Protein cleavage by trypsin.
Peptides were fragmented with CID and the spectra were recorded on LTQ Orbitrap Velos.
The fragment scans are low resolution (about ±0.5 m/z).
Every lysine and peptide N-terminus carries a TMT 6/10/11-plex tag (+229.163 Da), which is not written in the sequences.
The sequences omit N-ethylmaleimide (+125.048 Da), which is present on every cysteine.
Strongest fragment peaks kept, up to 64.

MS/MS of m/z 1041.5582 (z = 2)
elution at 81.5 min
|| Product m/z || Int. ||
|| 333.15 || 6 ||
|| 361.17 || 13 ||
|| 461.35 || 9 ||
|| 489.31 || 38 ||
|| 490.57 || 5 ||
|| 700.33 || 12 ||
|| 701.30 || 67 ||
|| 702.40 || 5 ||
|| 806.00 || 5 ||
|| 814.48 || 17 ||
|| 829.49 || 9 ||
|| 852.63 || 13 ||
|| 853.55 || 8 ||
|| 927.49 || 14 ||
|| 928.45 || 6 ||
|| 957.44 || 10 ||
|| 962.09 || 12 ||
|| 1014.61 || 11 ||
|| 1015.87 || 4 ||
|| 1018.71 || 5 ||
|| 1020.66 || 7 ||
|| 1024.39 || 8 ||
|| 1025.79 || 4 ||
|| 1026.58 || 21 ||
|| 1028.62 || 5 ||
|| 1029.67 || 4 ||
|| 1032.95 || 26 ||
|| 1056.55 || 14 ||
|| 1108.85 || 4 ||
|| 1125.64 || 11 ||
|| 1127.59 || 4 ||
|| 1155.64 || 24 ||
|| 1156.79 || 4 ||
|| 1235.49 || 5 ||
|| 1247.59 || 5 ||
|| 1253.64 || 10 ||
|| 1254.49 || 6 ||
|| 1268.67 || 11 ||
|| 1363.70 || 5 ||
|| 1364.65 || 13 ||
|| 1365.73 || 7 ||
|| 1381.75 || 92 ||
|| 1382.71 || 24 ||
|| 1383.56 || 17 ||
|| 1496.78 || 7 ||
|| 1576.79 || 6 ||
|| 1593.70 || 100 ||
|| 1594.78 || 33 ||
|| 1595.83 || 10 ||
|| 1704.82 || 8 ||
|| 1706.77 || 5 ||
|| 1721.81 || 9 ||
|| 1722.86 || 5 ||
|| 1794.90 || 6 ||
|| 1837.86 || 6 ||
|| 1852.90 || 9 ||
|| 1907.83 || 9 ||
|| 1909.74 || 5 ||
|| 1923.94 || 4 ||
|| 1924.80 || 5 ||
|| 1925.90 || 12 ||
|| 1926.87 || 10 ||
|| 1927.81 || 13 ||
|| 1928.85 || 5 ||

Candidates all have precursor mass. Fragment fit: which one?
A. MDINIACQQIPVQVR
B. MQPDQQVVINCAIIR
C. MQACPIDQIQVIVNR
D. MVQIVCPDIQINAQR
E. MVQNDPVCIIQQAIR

B, i.e. MQPDQQVVINCAIIR. b and y ions with a match: 3 for A, 20 for B, 5 for C, 9 for D and 6 for E.

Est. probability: 0.99
Fragment matches:
mz,ion
700.33,y5
814.48,y6
927.49,y7
1026.58,y8
1125.64,y9
1253.64,y10
1381.75,y11
1496.78,y12
1593.70,y13
1721.81,y14
361.17,b1
489.31,b2
701.30,b4
829.49,b5
957.44,b6
1056.55,b7
1155.64,b8
1268.67,b9
1794.90,b13
1907.83,b14
1363.70,y11-18
1576.79,y13-17
1704.82,y14-17
852.63,y14-18^2
1364.65,b10-18
333.15,a1
461.35,a2
1028.62,a7
1127.59,a8
702.40,b4 isotope
928.45,y7 isotope
1156.79,b8 isotope
1254.49,y10 isotope
1594.78,y13 isotope
1722.86,y14 isotope